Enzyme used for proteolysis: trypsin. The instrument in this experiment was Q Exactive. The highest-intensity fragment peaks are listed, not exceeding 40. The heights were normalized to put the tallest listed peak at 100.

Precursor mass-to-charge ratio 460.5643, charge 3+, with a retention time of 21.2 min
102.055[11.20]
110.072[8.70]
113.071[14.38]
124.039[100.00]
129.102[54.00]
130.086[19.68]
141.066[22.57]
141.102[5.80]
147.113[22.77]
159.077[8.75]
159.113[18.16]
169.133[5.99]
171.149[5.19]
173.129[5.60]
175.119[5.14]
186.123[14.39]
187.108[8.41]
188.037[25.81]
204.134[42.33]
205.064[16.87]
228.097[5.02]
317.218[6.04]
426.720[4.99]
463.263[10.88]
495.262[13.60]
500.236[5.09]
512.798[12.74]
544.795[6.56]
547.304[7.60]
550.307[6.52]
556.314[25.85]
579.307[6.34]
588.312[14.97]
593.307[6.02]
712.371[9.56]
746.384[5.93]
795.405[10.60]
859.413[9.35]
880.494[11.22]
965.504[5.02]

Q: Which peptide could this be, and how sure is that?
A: GM[Oxidation]SVSRPNAM[Oxidation]IGK
Confidence in the match: 0.99

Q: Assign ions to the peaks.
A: y1-H2O 129.102; y2 204.134; y11-CH4SO²⁺ 556.314; y1 147.113; b2-CH4SO 141.066; y1-NH3 130.086; y3²⁺ 159.113; b2 205.064; y11²⁺ 588.312; y2-H2O 186.123; y9²⁺ 495.262; y10-CH4SO²⁺ 512.798; y9-CH4SO²⁺ 463.263; y2-NH3 187.108; y10²⁺ 544.795; y11-H2O²⁺ 579.307; y3 317.218; y7 746.384; b3-CH4SO 228.097